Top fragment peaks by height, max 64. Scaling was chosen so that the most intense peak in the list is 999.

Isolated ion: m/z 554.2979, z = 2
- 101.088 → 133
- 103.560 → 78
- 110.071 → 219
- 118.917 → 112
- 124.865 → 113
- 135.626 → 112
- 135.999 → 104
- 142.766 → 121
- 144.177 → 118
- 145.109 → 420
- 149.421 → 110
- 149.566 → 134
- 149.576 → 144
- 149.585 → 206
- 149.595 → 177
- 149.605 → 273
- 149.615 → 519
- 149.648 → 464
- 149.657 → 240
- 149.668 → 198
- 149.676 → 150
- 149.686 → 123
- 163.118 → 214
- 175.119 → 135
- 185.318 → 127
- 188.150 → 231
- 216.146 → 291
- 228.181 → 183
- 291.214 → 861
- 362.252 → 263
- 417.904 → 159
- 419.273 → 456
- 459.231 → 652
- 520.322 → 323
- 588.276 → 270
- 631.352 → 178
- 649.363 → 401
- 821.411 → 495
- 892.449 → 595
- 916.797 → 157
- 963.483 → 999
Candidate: (itraq4)-AAGDETGAK(itraq4)
How sure: 0.99
Also possible: n/a
Elemental formula: C40[13C]6H78N12[15N]2O17
Mass error: +0.1 ppm
Backbone bonds with an ion: 7 of 8
Measured neutral mass: 1106.581 Da
Identified fragments:
- 101.088 → 133 <?>
- 103.560 → 78 <?>
- 110.071 → 219 <?>
- 118.917 → 112 <?>
- 124.865 → 113 <?>
- 135.626 → 112 <?>
- 135.999 → 104 <?>
- 142.766 → 121 <?>
- 144.177 → 118 <?>
- 145.109 → 420 <tag ion>
- 149.421 → 110 <?>
- 149.566 → 134 <?>
- 149.576 → 144 <?>
- 149.585 → 206 <?>
- 149.595 → 177 <?>
- 149.605 → 273 <?>
- 149.615 → 519 <?>
- 149.648 → 464 <?>
- 149.657 → 240 <?>
- 149.668 → 198 <?>
- 149.676 → 150 <?>
- 149.686 → 123 <?>
- 163.118 → 214 <?>
- 175.119 → 135 <?>
- 185.318 → 127 <?>
- 188.150 → 231 <a(1)>
- 216.146 → 291 <b(1)>
- 228.181 → 183 <?>
- 291.214 → 861 <y(1)>
- 362.252 → 263 <y(2)>
- 417.904 → 159 <?>
- 419.273 → 456 <y(3)>
- 459.231 → 652 <b(4)>
- 520.322 → 323 <y(4)>
- 588.276 → 270 <b(5)>
- 631.352 → 178 <y(5)-H2O>
- 649.363 → 401 <y(5)>
- 821.411 → 495 <y(7)>
- 892.449 → 595 <y(8)>
- 916.797 → 157 <?>
- 963.483 → 999 <?>

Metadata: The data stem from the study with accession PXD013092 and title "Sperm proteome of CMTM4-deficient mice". Taxon: Mus musculus. Experimental condition: material: sperm; itraq mix: Cmtm4 knockout and wild type. The protein sample was treated with trypsin for digestion. Measurements were performed with Q Exactive as the instrument.